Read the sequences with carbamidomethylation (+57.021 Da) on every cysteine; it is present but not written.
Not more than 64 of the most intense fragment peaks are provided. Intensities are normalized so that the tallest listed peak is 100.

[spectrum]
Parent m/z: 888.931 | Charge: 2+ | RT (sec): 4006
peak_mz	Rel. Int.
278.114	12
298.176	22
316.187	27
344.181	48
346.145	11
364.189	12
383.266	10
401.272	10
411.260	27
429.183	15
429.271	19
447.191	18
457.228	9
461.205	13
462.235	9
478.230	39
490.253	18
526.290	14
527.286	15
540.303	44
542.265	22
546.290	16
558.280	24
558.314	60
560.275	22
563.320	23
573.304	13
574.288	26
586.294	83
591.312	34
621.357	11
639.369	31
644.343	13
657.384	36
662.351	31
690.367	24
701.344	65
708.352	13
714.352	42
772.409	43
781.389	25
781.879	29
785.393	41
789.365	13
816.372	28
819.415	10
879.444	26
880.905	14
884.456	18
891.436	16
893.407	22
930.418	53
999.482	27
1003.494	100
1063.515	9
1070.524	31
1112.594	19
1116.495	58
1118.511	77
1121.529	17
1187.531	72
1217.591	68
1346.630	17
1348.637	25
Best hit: MVDTIFADVAQPDQAR, near certain, 99%
Modifications: none
Chemical formula: C76H121N21O26S
Calculated monoisotopic mass: 1775.8512 Da
Explained intensity: 23%
Bonds covered: 9 of 15
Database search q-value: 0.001
Order not fixed by the main ion series: M1-D3, P12-R16
Annotated peaks: 346.15 [b3]; 429.18 [b4-H2O]; 447.19 [b4]; 542.27 [b5-H2O]; 560.28 [b5]; 586.29 [y5]; 714.35 [y6]; 785.39 [y7]; 884.46 [y8]; 893.41 [b8]; 999.48 [y9]; 1063.52 [b10]; 1070.52 [y10]; 1217.59 [y11]

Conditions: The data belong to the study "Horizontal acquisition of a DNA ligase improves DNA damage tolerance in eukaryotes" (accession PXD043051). Origin (species): Adineta vaga. Sample conditions: material: whole animal soluble protein extract. Cleaved with trypsin. MS used: timsTOF Pro.